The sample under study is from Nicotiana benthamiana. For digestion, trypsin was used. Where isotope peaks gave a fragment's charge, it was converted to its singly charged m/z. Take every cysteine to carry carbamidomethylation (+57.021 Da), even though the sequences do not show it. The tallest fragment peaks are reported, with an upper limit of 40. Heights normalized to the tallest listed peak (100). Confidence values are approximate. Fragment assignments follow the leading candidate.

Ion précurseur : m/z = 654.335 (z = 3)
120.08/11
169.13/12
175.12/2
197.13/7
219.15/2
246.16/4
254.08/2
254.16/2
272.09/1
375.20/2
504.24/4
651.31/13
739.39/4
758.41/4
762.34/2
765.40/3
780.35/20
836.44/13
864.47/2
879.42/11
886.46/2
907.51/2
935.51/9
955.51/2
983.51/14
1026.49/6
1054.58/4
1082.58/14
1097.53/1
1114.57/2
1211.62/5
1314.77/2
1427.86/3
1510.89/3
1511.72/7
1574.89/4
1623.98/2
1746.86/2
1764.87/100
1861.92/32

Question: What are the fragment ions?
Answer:
120.08	F immonium
169.13	a2
175.12	y1
197.13	b2
246.16	y2
254.16	internal PR
375.20	y3
504.24	y4
651.31	y5
762.34	y6-H2O
780.35	y6
864.47	b8
879.42	y7
907.51	a9
935.51	b9
1026.49	y8
1054.58	a10
1082.58	b10
1097.53	y9
1511.72	y13
1746.86	y15-H2O
1764.87	y15
1861.92	y16

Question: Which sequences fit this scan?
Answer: VPPRPPGYAFVEFEEAR (0.99)

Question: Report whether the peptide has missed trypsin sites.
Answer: None.

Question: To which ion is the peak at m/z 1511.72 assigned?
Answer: The annotation at m/z 1511.72 is y13, which stands for the last 13 residues (PPGYAFVEFEEAR), charge 1+.

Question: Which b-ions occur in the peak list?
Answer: b2, b8, b9 and b10.